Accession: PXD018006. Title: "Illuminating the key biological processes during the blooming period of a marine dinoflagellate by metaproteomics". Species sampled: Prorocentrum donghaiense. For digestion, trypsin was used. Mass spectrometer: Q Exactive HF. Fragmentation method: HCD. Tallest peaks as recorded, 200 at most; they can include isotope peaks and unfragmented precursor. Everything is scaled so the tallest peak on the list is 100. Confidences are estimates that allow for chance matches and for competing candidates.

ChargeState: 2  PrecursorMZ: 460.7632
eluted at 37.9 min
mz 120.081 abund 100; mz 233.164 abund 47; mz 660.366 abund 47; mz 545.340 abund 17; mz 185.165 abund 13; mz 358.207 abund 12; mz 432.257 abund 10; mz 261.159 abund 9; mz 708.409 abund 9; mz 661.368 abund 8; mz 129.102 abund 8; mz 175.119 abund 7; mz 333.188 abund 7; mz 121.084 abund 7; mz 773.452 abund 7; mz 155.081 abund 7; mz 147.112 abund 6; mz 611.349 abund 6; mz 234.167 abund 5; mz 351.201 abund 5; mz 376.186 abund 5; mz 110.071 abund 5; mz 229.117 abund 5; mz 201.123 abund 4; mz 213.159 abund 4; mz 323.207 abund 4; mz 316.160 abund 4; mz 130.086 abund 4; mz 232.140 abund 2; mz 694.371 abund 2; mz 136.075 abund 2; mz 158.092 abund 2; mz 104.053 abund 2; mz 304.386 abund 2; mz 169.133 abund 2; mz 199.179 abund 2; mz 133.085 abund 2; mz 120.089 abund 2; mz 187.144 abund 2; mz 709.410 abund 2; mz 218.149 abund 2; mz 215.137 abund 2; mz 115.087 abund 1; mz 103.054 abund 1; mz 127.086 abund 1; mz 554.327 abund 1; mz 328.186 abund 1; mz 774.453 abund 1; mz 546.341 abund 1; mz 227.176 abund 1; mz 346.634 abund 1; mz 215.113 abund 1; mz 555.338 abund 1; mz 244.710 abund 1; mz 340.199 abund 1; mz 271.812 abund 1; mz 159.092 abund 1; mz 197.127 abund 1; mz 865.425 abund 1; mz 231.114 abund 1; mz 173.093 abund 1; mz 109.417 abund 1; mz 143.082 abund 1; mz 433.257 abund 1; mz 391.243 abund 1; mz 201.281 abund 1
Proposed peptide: FLDLVTGR
Certainty: 99%
Molecular formula: C42H69N11O12
Precursor mass error: -0.9 ppm
Backbone bonds with an ion: 7 of 7
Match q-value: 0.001
Protein match: Nucleotide-diphospho-sugar transferase domain-containing protein (PCOR1329_LOCUS67800, A0ABN9WLV0)
Residues: 176-183
Neutral mass: 919.512 Da
Residues the ladder does not order: none
Peaks accounted for:
  120.081 imm. F
  121.084 imm. F M+1
  158.092 y1-NH3
  175.119 y1
  185.165 internal-LV-CO
  201.123 internal-VT
  213.159 internal-LV
  215.113 y2-NH3
  229.117 internal-LD
  232.140 y2
  233.164 a2
  234.167 a2 M+1
  261.159 b2
  316.160 y3-NH3
  328.186 internal-DLV
  333.188 y3
  376.186 b3
  432.257 y4
  433.257 y4 M+1
  545.340 y5
  546.341 y5 M+1
  660.366 y6
  661.368 y6 M+1
  773.452 y7
  774.453 y7 M+1